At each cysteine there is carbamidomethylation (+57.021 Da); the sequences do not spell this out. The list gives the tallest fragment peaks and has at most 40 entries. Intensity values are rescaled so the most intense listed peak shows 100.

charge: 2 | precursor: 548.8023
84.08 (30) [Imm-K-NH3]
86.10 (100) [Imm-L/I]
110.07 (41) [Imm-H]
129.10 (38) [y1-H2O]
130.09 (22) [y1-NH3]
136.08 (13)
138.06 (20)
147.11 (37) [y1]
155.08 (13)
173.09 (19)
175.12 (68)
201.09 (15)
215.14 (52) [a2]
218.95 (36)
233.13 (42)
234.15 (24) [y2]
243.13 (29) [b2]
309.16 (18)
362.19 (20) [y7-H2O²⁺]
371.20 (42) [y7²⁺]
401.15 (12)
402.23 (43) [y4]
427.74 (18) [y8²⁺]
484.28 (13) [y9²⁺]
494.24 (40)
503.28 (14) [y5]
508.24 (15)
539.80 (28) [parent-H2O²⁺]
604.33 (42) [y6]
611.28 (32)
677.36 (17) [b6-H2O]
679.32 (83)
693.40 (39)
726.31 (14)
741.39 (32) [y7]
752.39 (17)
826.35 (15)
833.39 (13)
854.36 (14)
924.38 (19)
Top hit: EIIHTTPASK
Estimated probability: 99%
Modified residues: none; Mass error: -2.2 ppm; Protein: Short-chain dehydrogenase/reductase 3 (firl, Q5BID6); Position in protein: 5-14; Organism: Drosophila melanogaster; Precursor neutral mass: 1095.590 Da

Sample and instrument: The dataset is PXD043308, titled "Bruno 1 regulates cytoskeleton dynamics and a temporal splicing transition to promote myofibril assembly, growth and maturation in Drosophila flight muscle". Origin (species): Drosophila melanogaster. Protein cleavage by trypsin. Mass spectrometer: Q Exactive HF. Fragmentation method: HCD.